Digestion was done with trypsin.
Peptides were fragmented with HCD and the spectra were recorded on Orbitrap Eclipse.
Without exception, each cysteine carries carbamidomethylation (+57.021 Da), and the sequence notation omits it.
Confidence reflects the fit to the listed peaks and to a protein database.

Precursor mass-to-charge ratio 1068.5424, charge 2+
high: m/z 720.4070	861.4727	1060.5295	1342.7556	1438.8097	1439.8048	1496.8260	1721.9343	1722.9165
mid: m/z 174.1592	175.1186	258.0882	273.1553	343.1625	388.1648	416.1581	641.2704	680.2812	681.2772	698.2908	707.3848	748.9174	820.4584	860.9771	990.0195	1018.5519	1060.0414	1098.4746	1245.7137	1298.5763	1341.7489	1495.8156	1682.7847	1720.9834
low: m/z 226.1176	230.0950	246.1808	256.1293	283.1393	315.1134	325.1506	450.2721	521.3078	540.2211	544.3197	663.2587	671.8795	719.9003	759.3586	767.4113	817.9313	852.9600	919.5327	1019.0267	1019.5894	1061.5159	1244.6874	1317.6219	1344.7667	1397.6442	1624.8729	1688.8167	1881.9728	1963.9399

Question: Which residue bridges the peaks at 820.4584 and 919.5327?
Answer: The spacing of 99.0743 matches valine (V), whose residue mass is 99.0684.

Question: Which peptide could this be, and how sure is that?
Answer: TGPCPQGPPPEVVIYQQLR (secure)

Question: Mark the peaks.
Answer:
175.1186,y1
544.3197,y4
707.3848,y5
820.4584,y6
919.5327,y7
1244.6874,y10
1341.7489,y11
1438.8097,y12
719.9003,y12²⁺
1495.8156,y13
860.9771,y15²⁺
256.1293,b3
416.1581,b4
641.2704,b6
698.2908,b7
680.2812,b7-H2O
681.2772,b7-NH3
388.1648,a4
1060.0414,prec-NH3²⁺
283.1393,int(PQG)
315.1134,int(GPC)
540.2211,int(PCPQG)

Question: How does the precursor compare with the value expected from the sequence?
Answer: The error is -6.1 ppm, given a calculated m/z of 1068.5490.

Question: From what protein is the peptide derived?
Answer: Prostaglandin reductase 1 (Ptgr1, A0A8C2LI73), residues 248 to 266.